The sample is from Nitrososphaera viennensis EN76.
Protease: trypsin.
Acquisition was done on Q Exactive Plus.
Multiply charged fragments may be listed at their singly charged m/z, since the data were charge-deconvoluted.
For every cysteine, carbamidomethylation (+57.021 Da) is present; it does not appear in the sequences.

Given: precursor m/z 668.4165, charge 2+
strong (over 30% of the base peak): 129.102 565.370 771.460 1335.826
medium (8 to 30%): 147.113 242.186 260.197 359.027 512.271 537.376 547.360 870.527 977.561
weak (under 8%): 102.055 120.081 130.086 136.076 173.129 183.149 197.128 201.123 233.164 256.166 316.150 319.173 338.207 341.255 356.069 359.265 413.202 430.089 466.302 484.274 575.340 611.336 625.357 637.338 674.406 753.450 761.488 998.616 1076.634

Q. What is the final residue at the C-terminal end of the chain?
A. Lysine, i.e. K.

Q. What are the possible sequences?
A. (pyro)-QLLKVPVSEVIK
Est. probability: 99%
Close rivals: -

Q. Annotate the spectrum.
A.
102.06  E immonium
129.10  y1-18
130.09  y1-17
147.11  y1
197.13  a2
242.19  y2-18
260.20  y2
316.15  int VSE
338.21  b3
341.26  y3-18
359.27  y3
413.20  int PVSE
466.30  b4
512.27  int PVSEV
537.38  a5
547.36  b5-18
565.37  b5
575.34  y5
625.36  int PVSEVI
674.41  y6
753.45  y7-18
761.49  b7
771.46  y7
870.53  y8
977.56  b9
998.62  y9
1076.63  b10
1335.83  precursor

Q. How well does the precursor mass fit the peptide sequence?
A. Using the theoretical m/z of 668.4159, one obtains an error of +0.8 ppm.